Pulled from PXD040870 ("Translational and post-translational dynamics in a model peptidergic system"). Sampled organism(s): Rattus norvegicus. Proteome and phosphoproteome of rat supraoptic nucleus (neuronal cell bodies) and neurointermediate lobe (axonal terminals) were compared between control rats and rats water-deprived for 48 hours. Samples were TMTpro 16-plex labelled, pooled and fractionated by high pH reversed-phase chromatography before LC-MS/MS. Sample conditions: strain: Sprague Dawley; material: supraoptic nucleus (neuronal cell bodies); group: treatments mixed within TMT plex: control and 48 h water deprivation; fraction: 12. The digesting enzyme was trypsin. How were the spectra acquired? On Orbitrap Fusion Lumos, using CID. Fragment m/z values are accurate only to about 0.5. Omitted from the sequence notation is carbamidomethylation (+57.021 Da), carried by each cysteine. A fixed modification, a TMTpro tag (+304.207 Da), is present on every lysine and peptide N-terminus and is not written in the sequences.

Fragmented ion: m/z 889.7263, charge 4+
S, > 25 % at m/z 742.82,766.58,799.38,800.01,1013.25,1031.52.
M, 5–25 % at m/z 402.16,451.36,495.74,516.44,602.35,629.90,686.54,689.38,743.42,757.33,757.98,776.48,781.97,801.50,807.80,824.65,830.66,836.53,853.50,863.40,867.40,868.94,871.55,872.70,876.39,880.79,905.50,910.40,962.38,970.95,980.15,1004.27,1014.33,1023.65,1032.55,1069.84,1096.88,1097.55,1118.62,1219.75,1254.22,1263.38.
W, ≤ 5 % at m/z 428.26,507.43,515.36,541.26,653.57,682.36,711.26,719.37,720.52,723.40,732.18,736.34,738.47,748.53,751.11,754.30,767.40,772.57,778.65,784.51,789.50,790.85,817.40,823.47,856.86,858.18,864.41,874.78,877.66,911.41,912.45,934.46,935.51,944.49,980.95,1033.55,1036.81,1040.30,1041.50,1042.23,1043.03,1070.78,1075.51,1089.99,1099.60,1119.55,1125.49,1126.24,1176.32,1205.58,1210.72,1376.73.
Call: SFGDKDLILPN[Deamidated]GGTPAGTSSPASSSSLLNR, 0.90
Mods: deamidation on N11; Precursor mass error: +1.3 ppm; Bond coverage: 17 of 29; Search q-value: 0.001; Protein match: Sorting nexin-30 (Snx30, A0A0G2JUF2); Protein's organism: Rattus norvegicus; Precursor neutral mass: 3554.876 Da; Order not shown by the fragments: S1-D4, K5-L7, P10-G13, P15-A16, G17-T18, L28-R30
Fragment matches:
402.16,y3
515.36,y4
516.44,y10++
602.35,y5
686.54,b7++
689.38,y6
711.26,b4
742.82,b8++
766.58,y16++
776.48,y7
799.38,b9++
836.53,y18-H2O++
863.40,y8
864.41,y8 iso1
934.46,y9
962.38,b13++
980.15,y21++
1013.25,b14++
1031.52,y10
1032.55,y10 iso1
1096.88,b16++
1118.62,y11
1119.55,y11 iso1
1205.58,y12
1263.38,b20++